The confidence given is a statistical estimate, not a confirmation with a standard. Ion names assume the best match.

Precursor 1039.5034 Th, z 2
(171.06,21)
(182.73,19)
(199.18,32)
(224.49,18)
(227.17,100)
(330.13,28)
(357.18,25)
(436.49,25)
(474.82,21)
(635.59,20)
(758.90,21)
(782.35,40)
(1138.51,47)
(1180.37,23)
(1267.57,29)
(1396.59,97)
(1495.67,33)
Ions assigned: 199.18 = a2, 227.17 = b2, 357.18 = int(LDQ), 782.35 = y6, 1138.51 = y10, 1267.57 = y11, 1396.59 = y12, 1495.67 = y13
First choice: ILLDQVEEAVADFDECIR, fairly confident, 90%
Formula: C90H144N22O32S; Precursor mass error: -5.5 ppm; Protein: Translocase of outer mitochondrial membrane 70 (TOMM70, A0ABI7X7H0); Protein's organism: Felis catus; Measured neutral mass: 2076.992 Da

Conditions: organism=Felis catus. The sample: material: brain tissue; health: healthy. The enzyme used for digestion was trypsin. Recorded with HCD fragmentation (instrument: Q Exactive HF).